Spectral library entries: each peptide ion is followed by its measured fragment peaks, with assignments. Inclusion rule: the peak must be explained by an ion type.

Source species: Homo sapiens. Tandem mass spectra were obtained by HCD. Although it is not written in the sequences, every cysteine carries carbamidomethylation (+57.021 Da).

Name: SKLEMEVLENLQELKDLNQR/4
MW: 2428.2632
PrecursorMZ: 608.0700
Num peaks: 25
215.139 197 int. LE-CO
243.134 390 int. LE
261.091 159 int. EM
387.216 125 y6 2+
417.221 134 y3
499.272 141 y8-H2O 2+
503.214 159 int. LEME
530.305 804 y4
563.303 215 y9-H2O 2+
563.801 357 y9-NH3 2+
572.305 174 y9 2+
628.851 225 y10 2+
645.329 999 y5
677.353 215 y11-NH3 2+
685.874 854 y11 2+
718.341 565 b6
741.389 622 y12-H2O 2+
741.889 695 y12-NH3 2+
750.392 736 y12 2+
773.422 531 y6
806.935 553 y13 2+
817.399 672 b7
886.499 213 y7
930.490 171 b8
1015.553 450 y8
Confidence in the match: secure

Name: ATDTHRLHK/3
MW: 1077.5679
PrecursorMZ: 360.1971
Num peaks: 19
110.072 535 imm. H
129.102 999 y1-H2O
130.086 321 y1-NH3
145.097 445 a2
147.113 524 y1
173.092 214 b2
189.087 101 int. TD-CO
217.082 121 int. TD
266.162 103 y2-H2O
284.171 108 y2
387.232 181 y6-H2O 2+
387.726 130 y6-NH3 2+
396.236 431 y6 2+
444.744 245 y7-H2O 2+
453.749 569 y7 2+
495.268 369 y8-H2O 2+
504.273 728 y8 2+
553.358 99 y4
690.417 137 y5
Confidence in the match: secure